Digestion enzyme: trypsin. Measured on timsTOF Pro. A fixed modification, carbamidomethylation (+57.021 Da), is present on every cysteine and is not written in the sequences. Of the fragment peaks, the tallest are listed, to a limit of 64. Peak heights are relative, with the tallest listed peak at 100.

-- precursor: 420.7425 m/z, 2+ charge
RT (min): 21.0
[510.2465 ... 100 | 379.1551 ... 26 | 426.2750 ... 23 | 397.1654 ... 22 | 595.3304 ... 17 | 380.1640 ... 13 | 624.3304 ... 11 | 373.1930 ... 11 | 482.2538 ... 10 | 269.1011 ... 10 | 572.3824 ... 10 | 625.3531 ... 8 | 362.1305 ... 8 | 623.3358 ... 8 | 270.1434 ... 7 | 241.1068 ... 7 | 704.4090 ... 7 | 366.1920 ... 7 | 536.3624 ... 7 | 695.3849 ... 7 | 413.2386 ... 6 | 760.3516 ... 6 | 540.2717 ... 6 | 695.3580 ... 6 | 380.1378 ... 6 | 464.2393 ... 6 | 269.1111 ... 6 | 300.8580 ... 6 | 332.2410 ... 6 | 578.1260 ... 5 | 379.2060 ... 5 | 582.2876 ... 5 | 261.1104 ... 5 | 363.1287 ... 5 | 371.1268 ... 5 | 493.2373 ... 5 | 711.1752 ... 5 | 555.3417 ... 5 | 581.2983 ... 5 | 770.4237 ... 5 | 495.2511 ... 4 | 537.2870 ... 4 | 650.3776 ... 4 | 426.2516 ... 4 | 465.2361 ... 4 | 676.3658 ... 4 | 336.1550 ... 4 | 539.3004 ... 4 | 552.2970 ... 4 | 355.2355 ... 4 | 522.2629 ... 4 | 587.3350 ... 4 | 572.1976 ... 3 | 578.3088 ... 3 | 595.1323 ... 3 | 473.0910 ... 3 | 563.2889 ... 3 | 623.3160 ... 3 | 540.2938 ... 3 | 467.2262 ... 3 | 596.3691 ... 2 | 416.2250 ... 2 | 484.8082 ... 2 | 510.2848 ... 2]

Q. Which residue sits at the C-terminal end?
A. Lysine, i.e. K.

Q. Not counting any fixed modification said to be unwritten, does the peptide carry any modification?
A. No modifications to list.

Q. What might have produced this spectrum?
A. HMQLLAK (prob. 85%)

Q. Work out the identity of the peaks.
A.
269.11,b2
355.24,internal QLL
373.19,internal MQL
379.16,b3-H2O
380.14,b3-NH3
397.17,b3
426.28,internal QLLA
482.25,a4
510.25,b4
555.34,y5-NH3
572.38,y5
623.34,b5
676.37,b6-H2O

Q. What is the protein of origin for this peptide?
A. von Willebrand factor type A domain protein (CCNA_00602, A0A0H3C444), residues 218 to 224.

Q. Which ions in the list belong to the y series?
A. y5.

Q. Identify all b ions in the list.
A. b2, b3, b4 and b5.